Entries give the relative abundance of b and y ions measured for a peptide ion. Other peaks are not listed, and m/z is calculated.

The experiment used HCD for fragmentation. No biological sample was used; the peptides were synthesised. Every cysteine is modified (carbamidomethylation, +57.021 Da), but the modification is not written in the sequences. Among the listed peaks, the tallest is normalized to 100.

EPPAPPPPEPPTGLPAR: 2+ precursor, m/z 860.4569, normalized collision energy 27
- 227.1026 / 1.0 [b2]
- 324.1554 / 2.0 [b3]
- 343.2088 / 2.0 [y3]
- 395.1925 / 3.0 [b4]
- 492.2453 / 2.0 [b5]
- 566.3115 / 16.0 [y11++]
- 614.8379 / 9.0 [y12++]
- 663.3643 / 100.0 [y13++]
- 747.4092 / 1.0 [y15++]
- 795.9355 / 7.0 [y16++]
- 808.4676 / 6.0 [y8]
- 1034.5629 / 2.0 [y10]
- 1131.6157 / 7.0 [y11]
- 1228.6685 / 10.0 [y12]
- 1325.7212 / 15.0 [y13]
- 1493.8110 / 3.0 [y15]

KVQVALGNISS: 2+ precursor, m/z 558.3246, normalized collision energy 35
- 106.0499 / 13.0 [y1]
- 193.0819 / 59.0 [y2]
- 228.1707 / 3.0 [b2]
- 263.6710 / 2.0 [b5++]
- 306.1660 / 3.0 [y3]
- 320.2130 / 3.0 [b6++]
- 348.7238 / 3.0 [b7++]
- 356.2292 / 7.0 [b3]
- 405.7452 / 3.0 [b8++]
- 455.2976 / 13.0 [b4]
- 462.2873 / 6.0 [b9++]
- 505.8033 / 5.0 [b10++]
- 526.3348 / 24.0 [b5]
- 639.4188 / 28.0 [b6]
- 696.4403 / 24.0 [b7]
- 810.4832 / 100.0 [b8]
- 923.5673 / 19.0 [b9]

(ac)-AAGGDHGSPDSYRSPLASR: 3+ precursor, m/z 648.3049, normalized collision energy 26
- 175.1190 / 7.0 [y1]
- 185.0921 / 7.0 [b2]
- 242.1135 / 5.0 [b3]
- 518.7803 / 100.0 [y9++]
- 543.3250 / 3.0 [y5]
- 551.2208 / 7.0 [b6]
- 608.2423 / 3.0 [b7]
- 624.8202 / 8.0 [y11++]
- 630.3569 / 2.0 [y6]
- 668.3362 / 8.0 [y12++]
- 695.2744 / 6.0 [b8]
- 696.8469 / 37.0 [y13++]
- 765.3764 / 17.0 [y14++]
- 805.8633 / 3.0 [b16++]
- 822.8899 / 4.0 [y15++]
- 851.4006 / 5.0 [y16++]
- 879.9113 / 12.0 [y17++]
- 884.8979 / 3.0 [b18++]
- 907.3541 / 30.0 [b10]
- 915.4299 / 4.0 [y18++]

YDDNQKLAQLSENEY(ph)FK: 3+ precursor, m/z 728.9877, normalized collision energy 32
- 147.1128 / 7.0 [y1]
- 279.0975 / 24.0 [b2]
- 294.1812 / 11.0 [y2]
- 394.1245 / 9.0 [b3]
- 474.7247 / 3.0 [b8++]
- 508.1674 / 6.0 [b4]
- 537.2109 / 26.0 [y3]
- 538.7540 / 6.0 [b9++]
- 636.2260 / 15.0 [b5]
- 666.2535 / 15.0 [y4]
- 764.3210 / 7.0 [b6]
- 775.3685 / 8.0 [y12++]
- 780.2964 / 47.0 [y5]
- 877.4050 / 13.0 [b7]
- 896.4193 / 9.0 [y14++]
- 909.3390 / 23.0 [y6]
- 946.3909 / 6.0 [b15++]
- 948.4421 / 22.0 [b8]
- 953.9327 / 15.0 [y15++]
- 996.3710 / 100.0 [y7]
- 1011.4462 / 21.0 [y16++]
- 1076.5007 / 24.0 [b9]
- 1109.4551 / 37.0 [y8]
- 1308.5508 / 15.0 [y10]
- 1421.6349 / 8.0 [y11]

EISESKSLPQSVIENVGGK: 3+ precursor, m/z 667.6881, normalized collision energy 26
- 147.1128 / 5.0 [y1]
- 204.1343 / 2.0 [y2]
- 243.1339 / 15.0 [b2]
- 261.1557 / 6.0 [y3]
- 330.1660 / 2.0 [b3]
- 358.7005 / 5.0 [y7++]
- 360.2242 / 3.0 [y4]
- 408.2347 / 3.0 [y8++]
- 474.2671 / 6.0 [y5]
- 550.2852 / 3.0 [b10++]
- 564.3064 / 40.0 [y11++]
- 593.8011 / 4.0 [b11++]
- 603.3097 / 31.0 [y6]
- 643.3353 / 6.0 [b12++]
- 716.3937 / 65.0 [y7]
- 728.4119 / 5.0 [y14++]
- 761.3676 / 4.0 [b7]
- 771.9279 / 18.0 [y15++]
- 815.4622 / 15.0 [y8]
- 836.4492 / 9.0 [y16++]
- 870.9543 / 7.0 [b16++]
- 874.4517 / 9.0 [b8]
- 879.9653 / 100.0 [y17++]
- 899.4651 / 3.0 [b17++]
- 902.4942 / 37.0 [y9]
- 1030.5527 / 4.0 [y10]
- 1099.5630 / 2.0 [b10]
- 1127.6055 / 15.0 [y11]
- 1186.5950 / 2.0 [b11]
- 1240.6896 / 4.0 [y12]
- 1327.7216 / 2.0 [y13]

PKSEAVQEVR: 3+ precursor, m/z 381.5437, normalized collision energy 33
- 175.1190 / 62.0 [y1]
- 226.1550 / 19.0 [b2]
- 257.1370 / 14.0 [b5++]
- 274.1874 / 66.0 [y2]
- 313.1870 / 5.0 [b3]
- 403.2299 / 49.0 [y3]
- 442.2296 / 5.0 [b4]
- 513.2667 / 37.0 [b5]
- 531.2885 / 100.0 [y4]
- 612.3351 / 7.0 [b6]
- 630.3569 / 8.0 [y5]
- 701.3940 / 1.0 [y6]
- 917.4687 / 2.0 [y8]

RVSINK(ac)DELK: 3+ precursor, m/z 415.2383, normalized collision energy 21
- 147.1128 / 46.0 [y1]
- 256.1768 / 22.0 [b2]
- 260.1969 / 32.0 [y2]
- 285.6715 / 2.0 [b5++]
- 337.6896 / 19.0 [y5++]
- 343.2088 / 100.0 [b3]
- 370.7243 / 35.0 [b6++]
- 389.2395 / 22.0 [y3]
- 394.7111 / 27.0 [y6++]
- 428.2378 / 5.0 [b7++]
- 451.2531 / 1.0 [y7++]
- 456.2929 / 76.0 [b4]
- 492.7591 / 1.0 [b8++]
- 504.2664 / 63.0 [y4]
- 570.3358 / 24.0 [b5]
- 674.3719 / 55.0 [y5]
- 740.4413 / 2.0 [b6]
- 788.4149 / 41.0 [y6]
- 855.4683 / 2.0 [b7]
- 984.5109 / 8.0 [b8]

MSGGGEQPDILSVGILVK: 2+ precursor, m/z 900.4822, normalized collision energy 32
- 147.1128 / 8.0 [y1]
- 219.0798 / 4.0 [b2]
- 246.1812 / 8.0 [y2]
- 276.1013 / 2.0 [b3]
- 333.1227 / 4.0 [b4]
- 359.2653 / 15.0 [y3]
- 390.1442 / 4.0 [b5]
- 472.3493 / 4.0 [y4]
- 519.1868 / 11.0 [b6]
- 529.3708 / 28.0 [y5]
- 577.3632 / 3.0 [y11++]
- 628.4392 / 10.0 [y6]
- 647.2454 / 12.0 [b7]
- 715.4713 / 25.0 [y7]
- 828.5553 / 21.0 [y8]
- 859.3251 / 1.0 [b9]
- 941.6394 / 9.0 [y9]
- 972.4091 / 4.0 [b10]
- 1056.6664 / 7.0 [y10]
- 1085.4932 / 1.0 [b11]
- 1153.7191 / 100.0 [y11]
- 1172.5253 / 3.0 [b12]
- 1281.7777 / 7.0 [y12]
- 1328.6151 / 3.0 [b14]
- 1410.8203 / 3.0 [y13]
- 1467.8417 / 2.0 [y14]
- 1524.8632 / 1.0 [y15]
- 1581.8846 / 2.0 [y16]

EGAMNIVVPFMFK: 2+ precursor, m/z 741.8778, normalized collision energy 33
- 147.1128 / 4.0 [y1]
- 187.0713 / 9.0 [b2]
- 258.1085 / 26.0 [b3]
- 294.1812 / 13.0 [y2]
- 389.1489 / 3.0 [b4]
- 425.2217 / 13.0 [y3]
- 503.1919 / 5.0 [b5]
- 572.2901 / 4.0 [y4]
- 616.2759 / 4.0 [b6]
- 669.3429 / 100.0 [y5]
- 715.3444 / 2.0 [b7]
- 768.4113 / 33.0 [y6]
- 867.4797 / 46.0 [y7]
- 980.5638 / 15.0 [y8]
- 1094.6067 / 13.0 [y9]
- 1225.6472 / 3.0 [y10]